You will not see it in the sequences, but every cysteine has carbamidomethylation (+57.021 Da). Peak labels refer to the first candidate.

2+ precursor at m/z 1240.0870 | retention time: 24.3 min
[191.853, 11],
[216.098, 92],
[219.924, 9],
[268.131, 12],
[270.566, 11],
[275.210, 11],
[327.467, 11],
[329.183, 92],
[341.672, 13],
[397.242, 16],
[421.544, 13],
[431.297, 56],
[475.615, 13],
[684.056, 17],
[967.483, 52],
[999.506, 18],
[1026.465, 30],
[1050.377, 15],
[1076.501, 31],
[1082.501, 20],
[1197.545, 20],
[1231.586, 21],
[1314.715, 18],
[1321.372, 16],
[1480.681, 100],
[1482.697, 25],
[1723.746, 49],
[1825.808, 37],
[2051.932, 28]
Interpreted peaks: 275.210: y2 | 431.297: y4 | 967.483: y9 | 1082.501: y10 | 1197.545: y11 | 1480.681: y13 | 1723.746: y16 | 2051.932: y20 | 1026.465: y20^2 | 216.098: b2 | 329.183: b3 | 999.506: b11 | 1231.586: p-NH3^2
Candidate sequences:
1. SQLVGGLTGGEPWDDGSNYDGVKK: high, 90%
PTMs: none
Theoretical neutral mass: 2478.1663 Da
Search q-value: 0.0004
Neutral mass: 2478.159 Da

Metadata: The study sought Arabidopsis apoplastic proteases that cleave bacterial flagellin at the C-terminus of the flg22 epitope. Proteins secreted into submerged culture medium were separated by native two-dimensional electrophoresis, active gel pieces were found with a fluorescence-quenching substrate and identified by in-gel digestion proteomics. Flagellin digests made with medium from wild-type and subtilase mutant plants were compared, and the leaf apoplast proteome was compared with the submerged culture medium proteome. Sample conditions: organism: Arabidopsis thaliana; strain: Columbia; material: native 2D gel piece of submerged culture medium; genotype: wild type; medium: B5 liquid medium with 1% sucrose; extract: in-gel Lys-C/trypsin digest. Enzyme used for proteolysis: trypsin. MS instrument: Q Exactive | fragmentation: HCD.